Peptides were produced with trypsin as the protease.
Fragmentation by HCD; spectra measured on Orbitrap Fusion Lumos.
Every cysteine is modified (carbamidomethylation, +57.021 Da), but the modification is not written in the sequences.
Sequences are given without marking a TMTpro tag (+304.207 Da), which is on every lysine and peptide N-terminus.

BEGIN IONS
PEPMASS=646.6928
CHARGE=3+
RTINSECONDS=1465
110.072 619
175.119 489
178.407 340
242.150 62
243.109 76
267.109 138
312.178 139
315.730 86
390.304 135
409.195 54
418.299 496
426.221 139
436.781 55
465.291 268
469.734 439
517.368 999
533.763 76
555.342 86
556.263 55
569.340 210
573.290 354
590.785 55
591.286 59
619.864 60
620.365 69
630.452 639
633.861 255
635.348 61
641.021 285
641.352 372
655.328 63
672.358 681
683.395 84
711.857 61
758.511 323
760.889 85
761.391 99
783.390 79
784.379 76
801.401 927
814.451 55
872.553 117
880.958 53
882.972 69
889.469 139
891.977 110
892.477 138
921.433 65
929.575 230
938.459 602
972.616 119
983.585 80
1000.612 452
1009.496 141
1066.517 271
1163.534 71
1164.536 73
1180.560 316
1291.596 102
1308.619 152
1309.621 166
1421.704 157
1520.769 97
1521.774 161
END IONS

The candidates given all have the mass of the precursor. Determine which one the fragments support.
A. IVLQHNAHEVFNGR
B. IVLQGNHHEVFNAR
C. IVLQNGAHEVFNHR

C.

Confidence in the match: firm
Assignments:
110.072 → immonium H
175.119 → y1
242.150 → int LQ
243.109 → int QN
267.109 → int HE
312.178 → y2
390.304 → a1
409.195 → y3-NH3
418.299 → b1
426.221 → y3
469.734 → y7++
517.368 → b2
533.763 → y9++
556.263 → y4-NH3
569.340 → b8++
573.290 → y4
590.785 → y10++
591.286 → y10++ iso1
630.452 → b3
633.861 → b9++
641.021 → parent-NH3+++
641.352 → parent-NH3+++ iso1
655.328 → y5-NH3
672.358 → y5
683.395 → b10++
758.511 → b4
760.889 → y13++
761.391 → y13++ iso1
783.390 → y6-H2O
784.379 → y6-NH3
801.401 → y6
872.553 → b5
921.433 → y7-NH3
929.575 → b6
938.459 → y7
972.616 → a7
983.585 → b7-NH3
1000.612 → b7
1009.496 → y8
1066.517 → y9
1163.534 → y10-NH3
1164.536 → y10-NH3 iso1
1180.560 → y10
1291.596 → y11-NH3
1308.619 → y11
1309.621 → y11 iso1
1421.704 → y12
1520.769 → y13
1521.774 → y13 iso1